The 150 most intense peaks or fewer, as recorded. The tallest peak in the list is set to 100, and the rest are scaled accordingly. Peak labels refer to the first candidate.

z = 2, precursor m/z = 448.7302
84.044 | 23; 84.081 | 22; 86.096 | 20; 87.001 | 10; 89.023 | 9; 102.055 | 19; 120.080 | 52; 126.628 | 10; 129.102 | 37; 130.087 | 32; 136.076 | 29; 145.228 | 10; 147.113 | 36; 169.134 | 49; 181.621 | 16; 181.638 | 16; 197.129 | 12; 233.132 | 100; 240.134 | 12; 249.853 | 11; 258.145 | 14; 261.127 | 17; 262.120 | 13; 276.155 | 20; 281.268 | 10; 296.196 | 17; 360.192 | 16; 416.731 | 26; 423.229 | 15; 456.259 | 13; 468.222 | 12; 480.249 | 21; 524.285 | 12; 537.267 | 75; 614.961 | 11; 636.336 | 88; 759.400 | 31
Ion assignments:
ion	m/z
y1 +K	147.113
y2 +E	276.155
y3 +F	423.229
y4 +G	480.249
y5 +G	537.267
y6 +V	636.336
b2 +M(+15.99)L	261.127
b3 +V	360.192
y1-H2O	129.102
y1-NH3	130.087
y2-H2O	258.145
b2-CH4SO	197.129
b3-CH4SO	296.196
a2	233.132
precursor-CH4SO++	416.731
internal GGF	262.120
immonium E-H2O	84.044
immonium K-NH3	84.081
immonium L/I	86.096
immonium E	102.055
immonium F	120.080
Leading candidate: M(+15.99)LVGGFEK
Confidence: almost certain
Modifications: oxidation on M1
Mass error: -1.7 ppm
Precursor neutral mass: 895.446 Da

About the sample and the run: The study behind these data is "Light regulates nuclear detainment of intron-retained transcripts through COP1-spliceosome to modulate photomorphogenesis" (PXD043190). Sampled organism(s): Arabidopsis thaliana. Sample details: genotype: DCS1 overexpression (YFP tag); treatment: immunoprecipitation bait DCS1 (YFP tag). Proteolytic enzyme: trypsin. MS2 spectra: HCD, acquired on Orbitrap Fusion.